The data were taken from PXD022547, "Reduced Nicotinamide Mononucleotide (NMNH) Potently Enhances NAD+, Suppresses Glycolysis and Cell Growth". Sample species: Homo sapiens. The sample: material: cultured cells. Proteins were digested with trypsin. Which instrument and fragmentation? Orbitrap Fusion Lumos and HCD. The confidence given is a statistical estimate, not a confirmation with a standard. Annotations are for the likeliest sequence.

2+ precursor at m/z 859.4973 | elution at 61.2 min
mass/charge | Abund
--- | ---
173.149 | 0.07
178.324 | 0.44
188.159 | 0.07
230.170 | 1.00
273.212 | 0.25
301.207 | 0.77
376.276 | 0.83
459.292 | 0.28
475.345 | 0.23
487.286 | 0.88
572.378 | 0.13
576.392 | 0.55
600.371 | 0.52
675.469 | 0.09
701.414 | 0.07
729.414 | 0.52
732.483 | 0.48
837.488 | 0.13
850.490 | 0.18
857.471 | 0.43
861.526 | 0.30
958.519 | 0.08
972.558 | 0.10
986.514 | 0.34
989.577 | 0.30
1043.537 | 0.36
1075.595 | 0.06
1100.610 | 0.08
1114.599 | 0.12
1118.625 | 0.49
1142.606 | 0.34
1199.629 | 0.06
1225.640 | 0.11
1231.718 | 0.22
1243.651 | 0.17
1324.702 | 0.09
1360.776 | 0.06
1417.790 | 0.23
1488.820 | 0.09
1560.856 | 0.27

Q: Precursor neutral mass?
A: Multiplying (m/z − 1.00728) by 2 gives a neutral mass of 1716.980 Da.

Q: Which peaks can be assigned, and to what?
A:
- y1, 376.276
- y2, 475.345
- y3, 576.392
- y5, 732.483
- y6, 861.526
- y7, 989.577
- y8, 1118.625
- y9, 1231.718
- y10, 1417.790
- b1, 301.207
- b2, 487.286
- b3, 600.371
- b4, 729.414
- b5, 857.471
- b6, 986.514
- b7, 1043.537
- b8, 1142.606
- b9, 1243.651
- y7-NH3, 972.558
- y8-H2O, 1100.610
- b9-H2O, 1225.640
- b10-H2O, 1324.702
- a1, 273.212
- a2, 459.292
- a3, 572.378
- a4, 701.414
- a6, 958.519
- prec-H2O^2, 850.490
- cleaved tag, 230.170

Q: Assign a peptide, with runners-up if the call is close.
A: [+229.1629]-AWIEQEGVTVK[+229.1629] - 0.99